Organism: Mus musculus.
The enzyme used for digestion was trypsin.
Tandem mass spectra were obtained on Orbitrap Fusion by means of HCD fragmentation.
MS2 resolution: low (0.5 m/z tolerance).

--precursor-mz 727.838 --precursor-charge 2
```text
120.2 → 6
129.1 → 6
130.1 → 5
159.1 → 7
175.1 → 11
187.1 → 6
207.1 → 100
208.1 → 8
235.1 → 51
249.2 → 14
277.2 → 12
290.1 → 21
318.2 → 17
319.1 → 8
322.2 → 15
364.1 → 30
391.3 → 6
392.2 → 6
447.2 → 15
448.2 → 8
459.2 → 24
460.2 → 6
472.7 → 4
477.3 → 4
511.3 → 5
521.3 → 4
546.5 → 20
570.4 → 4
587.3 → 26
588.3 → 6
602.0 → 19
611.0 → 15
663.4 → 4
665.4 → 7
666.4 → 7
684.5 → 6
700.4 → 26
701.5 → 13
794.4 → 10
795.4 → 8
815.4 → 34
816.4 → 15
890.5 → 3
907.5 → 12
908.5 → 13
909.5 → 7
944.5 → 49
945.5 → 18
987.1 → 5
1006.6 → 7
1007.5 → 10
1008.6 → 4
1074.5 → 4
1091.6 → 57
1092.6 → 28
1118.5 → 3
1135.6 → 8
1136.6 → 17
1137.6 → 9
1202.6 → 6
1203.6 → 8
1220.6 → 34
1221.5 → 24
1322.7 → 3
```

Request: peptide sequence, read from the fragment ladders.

Neutral mass 1453.661 Da (precursor m/z 727.838, 2+).

y fragments, read from the C-terminus, starting with one water and one proton (19.018):
y1 175.1: +156.1 = R
y2 322.2: +147.1 = F
y3 459.2: +137.0 = H
y4 587.3: +128.1 = K/Q
y5 700.4: +113.1 = L/I
y6 815.4: +115.0 = D
y7 944.5: +129.1 = E
y8 1091.6: +147.1 = F
y9 1220.6: +129.0 = E
Last y ion to MH+: 234.1 = a stretch that the mass alone does not identify

b ladder, read from the N-terminal end, beginning with a proton (1.007):
b? 235.1: +234.1 = a stretch that the mass alone does not identify
b? 364.1: +129.0 = E
b? 511.3: +147.2 = F

Putting the steps together: [234.1]EFEDL(K/Q)HFR. This is not a full sequence. Leu and Ile weigh the same, so both are written L.

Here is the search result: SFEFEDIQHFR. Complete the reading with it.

SF weighs 234.100, for the gap of 234.1.
The peptide's calculated mass is 1453.663 Da.

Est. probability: 0.99
Matched peaks:
m/z 120.2: immonium F
m/z 175.1: y(1)
m/z 207.1: a(2)
m/z 235.1: b(2)
m/z 322.2: y(2)
m/z 364.1: b(3)
m/z 459.2: y(3)
m/z 460.2: y(3) isotope
m/z 472.7: y(7)++
m/z 511.3: b(4)
m/z 546.5: y(8)++
m/z 570.4: y(4)-NH3
m/z 587.3: y(4)
m/z 588.3: y(4) isotope
m/z 602.0: y(9)-H2O++
m/z 611.0: y(9)++
m/z 684.5: y(10)++
m/z 700.4: y(5)
m/z 701.5: y(5) isotope
m/z 815.4: y(6)
m/z 816.4: y(6) isotope
m/z 944.5: y(7)
m/z 945.5: y(7) isotope
m/z 1074.5: y(8)-NH3
m/z 1091.6: y(8)
m/z 1092.6: y(8) isotope
m/z 1202.6: y(9)-H2O
m/z 1203.6: y(9)-NH3
m/z 1220.6: y(9)
m/z 1221.5: y(9) isotope